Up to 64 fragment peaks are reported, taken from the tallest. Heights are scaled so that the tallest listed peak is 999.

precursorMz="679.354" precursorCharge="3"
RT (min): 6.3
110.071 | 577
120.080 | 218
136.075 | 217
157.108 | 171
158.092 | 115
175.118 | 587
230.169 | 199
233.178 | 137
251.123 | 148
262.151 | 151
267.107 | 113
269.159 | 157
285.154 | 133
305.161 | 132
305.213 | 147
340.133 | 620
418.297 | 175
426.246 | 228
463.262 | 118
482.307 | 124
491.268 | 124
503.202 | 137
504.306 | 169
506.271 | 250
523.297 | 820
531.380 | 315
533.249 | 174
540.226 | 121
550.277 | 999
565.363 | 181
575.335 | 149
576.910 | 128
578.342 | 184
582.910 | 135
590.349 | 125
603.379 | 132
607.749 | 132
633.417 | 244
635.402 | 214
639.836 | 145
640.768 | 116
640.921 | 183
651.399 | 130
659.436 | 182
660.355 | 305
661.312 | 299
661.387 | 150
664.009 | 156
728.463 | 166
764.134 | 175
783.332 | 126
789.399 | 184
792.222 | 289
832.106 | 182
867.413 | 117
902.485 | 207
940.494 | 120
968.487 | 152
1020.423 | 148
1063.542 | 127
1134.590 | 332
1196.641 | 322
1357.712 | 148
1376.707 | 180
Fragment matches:
ion	m/z
immonium H	110.071
y1-H2O	157.108
y1-NH3	158.092
y1	175.118
y5²⁺	262.151
cleaved tag	305.213
b1	418.297
y4	426.246
y5-NH3	506.271
y5	523.297
b2	531.380
b3	659.436
y6	660.355
y7	789.399
y8	902.485
b7	1134.590
b9	1376.707
Rank 1: [+304.2071]-ILQC[+57.0215]AEDIEHPPPGR
Conf.: high, 99%
Elemental formula: C82[13C]7H143N23[15N]2O27S; Calculated monoisotopic mass: 2035.0482 Da; Matched intensity: 36%; Cleavages seen: 9 of 14; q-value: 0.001; Neutral mass: 2035.040 Da

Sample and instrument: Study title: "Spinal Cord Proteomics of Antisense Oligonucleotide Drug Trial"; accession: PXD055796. The origin of the sample is Homo sapiens. Sample conditions: run type: fraction series; material: spinal cord tissue; extract: high-pH reversed-phase peptide fraction; fraction: 62. Cleavage enzyme: trypsin. Precursors were fragmented using HCD; instrument: Orbitrap Astral.